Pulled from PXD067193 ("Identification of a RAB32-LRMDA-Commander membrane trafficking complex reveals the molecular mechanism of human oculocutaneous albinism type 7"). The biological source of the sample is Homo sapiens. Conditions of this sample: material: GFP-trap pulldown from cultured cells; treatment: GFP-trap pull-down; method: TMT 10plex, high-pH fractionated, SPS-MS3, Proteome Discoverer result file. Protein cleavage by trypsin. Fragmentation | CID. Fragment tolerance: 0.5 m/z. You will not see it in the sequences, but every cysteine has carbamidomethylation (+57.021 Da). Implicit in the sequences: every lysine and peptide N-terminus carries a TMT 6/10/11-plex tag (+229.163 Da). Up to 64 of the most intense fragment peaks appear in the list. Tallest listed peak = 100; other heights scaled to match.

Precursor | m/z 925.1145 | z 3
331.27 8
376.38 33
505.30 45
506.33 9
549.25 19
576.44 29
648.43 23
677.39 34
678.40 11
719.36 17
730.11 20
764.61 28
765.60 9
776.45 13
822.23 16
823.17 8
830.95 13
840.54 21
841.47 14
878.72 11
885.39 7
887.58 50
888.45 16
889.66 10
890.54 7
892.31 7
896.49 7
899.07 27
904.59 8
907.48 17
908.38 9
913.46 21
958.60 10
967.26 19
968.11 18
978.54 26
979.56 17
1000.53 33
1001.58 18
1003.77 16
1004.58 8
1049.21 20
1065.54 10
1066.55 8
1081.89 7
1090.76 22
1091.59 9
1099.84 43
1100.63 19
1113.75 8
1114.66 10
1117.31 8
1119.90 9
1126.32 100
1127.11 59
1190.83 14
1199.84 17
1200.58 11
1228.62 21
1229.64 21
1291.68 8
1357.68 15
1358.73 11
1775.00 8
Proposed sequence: TPQASTYSYETSDLCYTAEK, probability 99%
PTMs: only the fixed ones | Elemental formula: C115[13C]8H187N25[15N]2O43S | Calculated monoisotopic mass: 2772.3206 Da | Error: +0.4 ppm | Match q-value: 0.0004 | Organism: Homo sapiens | Measured neutral mass: 2772.322 Da | Order taken from the database: P2-Y7, Y9-E10, S12-D13
Fragment matches: 331.27 [b1], 376.38 [y1], 505.30 [y2], 506.33 [y2 13C], 576.44 [y3], 677.39 [y4], 678.40 [y4 13C], 730.11 [b11^2], 764.61 [b12-H2O^2 or y11-H2O^2], 830.95 [b13^2], 840.54 [y5], 841.47 [y5 13C], 887.58 [b14^2], 958.60 [b15-H2O^2], 978.54 [b7], 979.56 [b7 13C], 1000.53 [y6], 1001.58 [y6 13C], 1049.21 [b16^2], 1065.54 [b8], 1066.55 [b8 13C], 1090.76 [b17-H2O^2], 1099.84 [b17^2], 1113.75 [y7], 1126.32 [b18-H2O^2], 1199.84 [b19^2], 1228.62 [y8 or b9], 1357.68 [b10], 1358.73 [b10 13C]